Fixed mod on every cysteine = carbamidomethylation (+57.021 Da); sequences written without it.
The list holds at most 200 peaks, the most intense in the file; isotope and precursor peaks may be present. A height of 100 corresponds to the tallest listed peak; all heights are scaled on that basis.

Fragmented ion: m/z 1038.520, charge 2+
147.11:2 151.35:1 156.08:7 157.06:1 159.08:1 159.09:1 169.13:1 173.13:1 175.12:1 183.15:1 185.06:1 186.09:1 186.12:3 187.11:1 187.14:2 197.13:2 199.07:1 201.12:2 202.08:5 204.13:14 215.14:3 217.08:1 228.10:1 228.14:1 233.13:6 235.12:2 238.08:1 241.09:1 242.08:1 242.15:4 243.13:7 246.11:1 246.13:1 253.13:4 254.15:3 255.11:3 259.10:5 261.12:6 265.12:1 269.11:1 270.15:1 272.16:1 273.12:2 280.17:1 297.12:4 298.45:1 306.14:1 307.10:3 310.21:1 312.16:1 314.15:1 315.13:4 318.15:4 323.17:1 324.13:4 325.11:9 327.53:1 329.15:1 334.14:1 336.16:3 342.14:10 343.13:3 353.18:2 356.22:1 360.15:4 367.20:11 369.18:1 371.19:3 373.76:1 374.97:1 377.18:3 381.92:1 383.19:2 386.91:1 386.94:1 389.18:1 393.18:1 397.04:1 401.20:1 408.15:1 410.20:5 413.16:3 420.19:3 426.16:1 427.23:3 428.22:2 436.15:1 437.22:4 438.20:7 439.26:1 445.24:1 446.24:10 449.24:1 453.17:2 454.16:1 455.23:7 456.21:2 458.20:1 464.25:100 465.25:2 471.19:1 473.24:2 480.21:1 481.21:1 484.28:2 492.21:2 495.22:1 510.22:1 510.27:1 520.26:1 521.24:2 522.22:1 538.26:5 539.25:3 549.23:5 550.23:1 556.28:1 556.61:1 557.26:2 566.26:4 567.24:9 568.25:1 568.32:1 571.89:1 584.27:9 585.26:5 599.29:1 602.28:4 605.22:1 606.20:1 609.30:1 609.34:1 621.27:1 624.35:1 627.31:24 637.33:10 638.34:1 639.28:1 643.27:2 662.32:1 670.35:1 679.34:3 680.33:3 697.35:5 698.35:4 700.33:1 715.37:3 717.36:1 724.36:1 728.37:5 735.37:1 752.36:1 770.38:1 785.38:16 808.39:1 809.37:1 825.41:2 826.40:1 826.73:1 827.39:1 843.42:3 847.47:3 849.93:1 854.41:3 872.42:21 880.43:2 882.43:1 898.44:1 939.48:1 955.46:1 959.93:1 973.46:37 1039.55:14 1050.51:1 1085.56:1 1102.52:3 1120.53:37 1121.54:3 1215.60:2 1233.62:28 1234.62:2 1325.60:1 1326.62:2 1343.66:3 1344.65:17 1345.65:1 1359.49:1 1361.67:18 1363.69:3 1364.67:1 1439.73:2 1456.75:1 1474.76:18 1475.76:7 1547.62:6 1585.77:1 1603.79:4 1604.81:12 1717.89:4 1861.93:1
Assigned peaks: 147.11 (y1); 204.13 (y2); 367.20 (y3); 464.25 (y4); 627.31 (y5); 728.37 (y6); 785.38 (y7); 872.42 (y8); 973.46 (y9); 1120.53 (y10); 1233.62 (y11); 1361.67 (y12); 1474.76 (y13); 1603.79 (y14); 202.08 (b2); 259.10 (b3); 360.15 (b4); 473.24 (b5); 602.28 (b6); 715.37 (b7); 843.42 (b8); 186.12 (y2-H2O); 187.11 (y2-NH3); 446.24 (y4-H2O); 854.41 (y8-H2O); 955.46 (y9-H2O); 1102.52 (y10-H2O); 1215.60 (y11-H2O); 1343.66 (y12-H2O); 1344.65 (y12-NH3); 1456.75 (y13-H2O); 185.06 (b2-NH3); 241.09 (b3-H2O); 242.08 (b3-NH3); 342.14 (b4-H2O); 343.13 (b4-NH3); 455.23 (b5-H2O); 456.21 (b5-NH3); 584.27 (b6-H2O); 697.35 (b7-H2O); 825.41 (b8-H2O); 826.40 (b8-NH3); 939.48 (b9-NH3); 1085.56 (b10-H2O); 445.24 (a5); 159.08 (int(GT)); 187.14 (int(TL-CO)); 197.13 (int(TL-H2O)); 215.14 (int(TL)); 228.10 (int(TSG-H2O)); 233.13 (int(YP-CO)); 242.15 (int(LQ)); 243.13 (int(LE)); 246.11 (int(TSG)); 254.15 (int(GTL-H2O)); 255.11 (int(NGT-H2O)); 261.12 (int(YP)); 265.12 (int(TY)); 272.16 (int(GTL)); 273.12 (int(NGT)); 318.15 (int(PYG)); 336.16 (int(FTS)); 353.18 (int(ELQ-H2O)); 356.22 (int(LEL)); 371.19 (int(ELQ)); 393.18 (int(FTSG)); 401.20 (int(GTLE)); 449.24 (int(LFTS)); 481.21 (int(YPYG)); 484.28 (int(LELQ)); 465.25 (y4 isotope); 1121.54 (y10 isotope); 1234.62 (y11 isotope); 1345.65 (y12-NH3 isotope); 1475.76 (y13 isotope)
Plausible peptides:
1) SNGTLELQLFTSGTYPYGK (0.99)
Modifications: none; Chemical formula: C94H142N22O31; Backbone bonds with an ion: 17 of 18; Protein: Bacterial extracellular solute-binding protein, family 7 (FUT82_13075, A0A0B7GRG4); Location: 63-81; Observed mass: 2075.025 Da; Order not fixed by the main ion series: S1-N2

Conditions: Sample conditions: organism: Treponema phagedenis; material: cell pellet. The protein sample was treated with trypsin for digestion. Instrument used: Q Exactive.